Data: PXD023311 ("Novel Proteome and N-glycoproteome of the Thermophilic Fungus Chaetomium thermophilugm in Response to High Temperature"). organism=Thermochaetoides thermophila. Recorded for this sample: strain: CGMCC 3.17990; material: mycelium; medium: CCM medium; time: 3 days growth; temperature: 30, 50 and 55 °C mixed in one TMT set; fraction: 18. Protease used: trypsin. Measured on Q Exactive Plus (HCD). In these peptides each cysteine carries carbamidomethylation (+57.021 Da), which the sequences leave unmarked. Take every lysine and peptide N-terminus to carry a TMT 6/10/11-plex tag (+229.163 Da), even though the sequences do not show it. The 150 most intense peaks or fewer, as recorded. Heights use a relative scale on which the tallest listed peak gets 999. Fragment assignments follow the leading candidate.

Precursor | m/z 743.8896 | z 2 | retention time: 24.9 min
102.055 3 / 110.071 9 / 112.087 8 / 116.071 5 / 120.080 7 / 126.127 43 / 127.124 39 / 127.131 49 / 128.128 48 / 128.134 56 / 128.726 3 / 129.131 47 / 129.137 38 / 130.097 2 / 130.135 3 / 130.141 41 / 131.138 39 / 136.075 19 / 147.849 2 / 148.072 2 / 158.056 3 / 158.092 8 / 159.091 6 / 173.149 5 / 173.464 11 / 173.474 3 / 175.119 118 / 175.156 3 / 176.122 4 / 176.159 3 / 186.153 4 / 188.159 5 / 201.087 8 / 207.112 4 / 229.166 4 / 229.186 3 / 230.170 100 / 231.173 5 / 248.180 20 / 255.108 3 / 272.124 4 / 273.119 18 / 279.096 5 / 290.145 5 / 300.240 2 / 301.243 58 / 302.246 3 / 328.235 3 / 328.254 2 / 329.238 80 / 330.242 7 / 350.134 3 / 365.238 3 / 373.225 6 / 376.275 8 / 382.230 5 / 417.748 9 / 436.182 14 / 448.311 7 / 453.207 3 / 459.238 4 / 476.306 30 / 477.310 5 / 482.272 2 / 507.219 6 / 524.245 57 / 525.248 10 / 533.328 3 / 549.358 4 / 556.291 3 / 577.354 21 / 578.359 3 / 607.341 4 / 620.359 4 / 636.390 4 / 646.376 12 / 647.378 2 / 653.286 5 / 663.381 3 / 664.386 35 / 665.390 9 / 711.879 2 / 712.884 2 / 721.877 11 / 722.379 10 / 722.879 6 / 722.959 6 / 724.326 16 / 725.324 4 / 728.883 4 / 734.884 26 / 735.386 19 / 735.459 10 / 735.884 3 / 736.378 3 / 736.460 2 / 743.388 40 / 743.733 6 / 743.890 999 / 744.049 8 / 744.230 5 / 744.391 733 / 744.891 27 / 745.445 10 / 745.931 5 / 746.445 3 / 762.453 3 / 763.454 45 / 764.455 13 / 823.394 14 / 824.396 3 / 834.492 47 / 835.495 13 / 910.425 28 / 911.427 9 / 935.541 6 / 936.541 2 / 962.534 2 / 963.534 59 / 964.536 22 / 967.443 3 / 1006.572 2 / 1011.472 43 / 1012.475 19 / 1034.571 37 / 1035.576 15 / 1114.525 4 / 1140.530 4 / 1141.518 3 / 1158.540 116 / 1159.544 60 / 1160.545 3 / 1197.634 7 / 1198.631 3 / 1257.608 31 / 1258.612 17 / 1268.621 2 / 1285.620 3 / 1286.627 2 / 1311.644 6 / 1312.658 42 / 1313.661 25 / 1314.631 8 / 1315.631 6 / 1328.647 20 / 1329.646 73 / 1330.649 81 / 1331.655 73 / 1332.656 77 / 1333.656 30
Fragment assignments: [(175.119, "y1 +R"), (290.145, "y2 +D"), (453.207, "y3 +Y"), (524.245, "y4 +A"), (653.286, "y5 +E"), (724.326, "y6 +A"), (823.394, "y7 +V"), (910.425, "y8 +S"), (1011.472, "y9 +T"), (1158.540, "y10 +F"), (329.238, "b1 +V"), (476.306, "b2 +F"), (577.354, "b3 +T"), (664.386, "b4 +S"), (763.454, "b5 +V"), (834.492, "b6 +A"), (963.534, "b7 +E"), (1034.571, "b8 +A"), (1197.634, "b9 +Y"), (1312.658, "b10 +D"), (158.092, "y1-NH3"), (273.119, "y2-NH3"), (436.182, "y3-NH3"), (507.219, "y4-NH3"), (1140.530, "y10-H2O"), (1141.518, "y10-NH3"), (646.376, "b4-H2O"), (301.243, "a1"), (448.311, "a2"), (549.358, "a3"), (636.390, "a4"), (735.459, "a5"), (935.541, "a7"), (1006.572, "a8"), (734.884, "precursor-H2O++"), (743.890, "precursor++"), (201.087, "int(AE)"), (272.124, "int(AEA)"), (279.096, "int(YD)"), (350.134, "int(AYD)"), (102.055, "imm. E"), (112.087, "imm. R-NH3"), (120.080, "imm. F"), (136.075, "imm. Y"), (230.170, "whole tag"), (126.127, "tag reporter"), (127.124, "tag reporter"), (127.131, "tag reporter"), (128.128, "tag reporter"), (128.134, "tag reporter"), (129.131, "tag reporter"), (129.137, "tag reporter"), (130.135, "tag reporter"), (130.141, "tag reporter"), (131.138, "tag reporter"), (176.122, "y1 M+1"), (231.173, "whole tag M+1"), (302.246, "a1 M+1"), (330.242, "b1 M+1"), (477.310, "b2 M+1"), (525.248, "y4 M+1"), (578.359, "b3 M+1"), (647.378, "b4-H2O M+1"), (665.390, "b4 M+1"), (725.324, "y6 M+1"), (735.386, "precursor-H2O++ M+1"), (735.884, "precursor-H2O++ M+2"), (736.460, "a5 M+1"), (744.391, "precursor++ M+1"), (744.891, "precursor++ M+2"), (764.455, "b5 M+1"), (824.396, "y7 M+1"), (835.495, "b6 M+1"), (911.427, "y8 M+1"), (936.541, "a7 M+1"), (964.536, "b7 M+1"), (1012.475, "y9 M+1"), (1035.576, "b8 M+1"), (1159.544, "y10 M+1"), (1160.545, "y10 M+2"), (1198.631, "b9 M+1"), (1313.661, "b10 M+1")]
Possible peptides: {"VFTSVAEAYDR": "99%"}
Formula: C64[13C]4H104N15[15N]O21; Calculated mass: 1485.7666 Da; Mass error: -1.3 ppm; Matched intensity: 83%; Cleavages seen: 10 of 10; Protein: 2-methoxy-6-polyprenyl-1,4-benzoquinol methylase, mitochondrial (COQ5, G0S8V1); Observed mass: 1485.765 Da